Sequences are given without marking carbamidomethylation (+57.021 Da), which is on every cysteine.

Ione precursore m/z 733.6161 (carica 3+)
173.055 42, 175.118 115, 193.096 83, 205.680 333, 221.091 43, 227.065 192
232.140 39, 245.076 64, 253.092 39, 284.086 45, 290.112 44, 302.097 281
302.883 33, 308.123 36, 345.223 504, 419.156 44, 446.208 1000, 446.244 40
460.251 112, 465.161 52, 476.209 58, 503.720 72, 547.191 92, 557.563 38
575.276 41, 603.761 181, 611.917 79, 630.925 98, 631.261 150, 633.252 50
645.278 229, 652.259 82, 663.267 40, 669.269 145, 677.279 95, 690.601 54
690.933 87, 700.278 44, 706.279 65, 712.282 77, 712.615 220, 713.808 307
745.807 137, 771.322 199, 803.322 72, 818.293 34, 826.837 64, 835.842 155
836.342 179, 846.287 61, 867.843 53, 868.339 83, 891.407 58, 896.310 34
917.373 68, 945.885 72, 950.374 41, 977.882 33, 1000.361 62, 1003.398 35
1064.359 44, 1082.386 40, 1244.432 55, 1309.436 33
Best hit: [Carbamyl]-SNGYEDHM[Oxidation]AEDCRDDIGR (very likely, 90%)
Mods: carbamylation on the N-terminus and oxidation on M8
Theoretical neutral mass: 2197.8389 Da
Mass error: -5.7 ppm
Cleavages seen: 14 of 17
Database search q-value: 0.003
From protein: ELAV-like protein 1 (Elavl1, P70372)
Protein's organism: Mus musculus
Neutral mass: 2197.826 Da
Order taken from the database: S1-N2, A9-E10, C12-R13
Interpreted peaks:
- y7++, 446.21
- y3, 345.22
- y12-CH4SO++, 713.81
- y11-CH4SO++, 645.28
- y13-CH4SO++, 771.32
- y10++, 603.76
- y14-CH4SO++ isotope, 836.34
- y14-CH4SO++, 835.84
- y12++, 745.81
- y1, 175.12
- y4, 460.25
- y11++, 677.28
- int DCRD, 547.19
- y14++ isotope, 868.34
- y16+++, 652.26
- precursor-CH4SO+++, 712.28
- y16-CH4SO++, 945.89
- y8++, 503.72
- y13++, 803.32
- y7, 891.41
- y14++, 867.84
- int GYED, 465.16
- y15+++, 633.25
- y5, 575.28
- y2, 232.14
- y16++, 977.88

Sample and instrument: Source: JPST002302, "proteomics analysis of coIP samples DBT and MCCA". Taxonomy: Mus musculus. Co-immunoprecipitation proteomics from mouse hearts to examine interaction partners of BCKDH complex component DBT and of MCCA in wild type versus mitolnc-deficient mice. Specific antibody pull-downs are compared with IgG control pull-downs, with three biological replicates per group, each analysed as several runs. Experimental condition: genotype: wild type; treatment: anti-MCCA antibody pull-down. The sample was digested using trypsin. Instrument = Q Exactive; fragmentation = HCD.